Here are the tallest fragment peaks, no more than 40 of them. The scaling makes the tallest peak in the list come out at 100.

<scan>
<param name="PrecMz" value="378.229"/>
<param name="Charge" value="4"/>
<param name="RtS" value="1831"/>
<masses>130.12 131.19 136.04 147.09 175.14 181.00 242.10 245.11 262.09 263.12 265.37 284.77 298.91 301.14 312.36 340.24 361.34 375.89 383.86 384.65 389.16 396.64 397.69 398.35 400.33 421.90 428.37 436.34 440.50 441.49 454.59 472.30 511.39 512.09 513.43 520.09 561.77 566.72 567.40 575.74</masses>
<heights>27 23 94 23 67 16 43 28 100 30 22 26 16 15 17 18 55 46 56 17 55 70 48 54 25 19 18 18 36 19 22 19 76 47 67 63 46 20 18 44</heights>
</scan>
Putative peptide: LRGRLPTINQVSR
Assignment confidence: confident
PTMs: none
Formula: C64H116N24O18
Calculated monoisotopic mass: 1508.8899 Da
Explained intensity: 31%
Bonds covered: 6 of 12
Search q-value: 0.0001
Protein match: Phosphoenolpyruvate carboxylase (ppc, A0A1S1P929)
Residues: 870-882
Species: Methylorubrum extorquens
Stretches of unproven order: L1-L5, P6-I8
Fragment ions: y1 (175.14); y2 (262.09); y3 (361.34); b5²⁺ (298.91); b8²⁺ (454.59); b9²⁺ (511.39); b10²⁺ (575.74); y4-NH3 (472.30); a2 or b4²⁺ (242.10); y2-NH3 or y4²⁺ (245.11)

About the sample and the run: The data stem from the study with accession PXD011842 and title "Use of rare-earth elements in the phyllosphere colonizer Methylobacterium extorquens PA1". The sample originates from Methylorubrum extorquens PA1. Sample details: strain: PA1; material: bacterial cells. Proteolytic enzyme: trypsin. Mass spectrometer: Orbitrap Fusion. Fragmentation method: HCD. Fragments were measured at unit resolution, so match them within 0.5 m/z.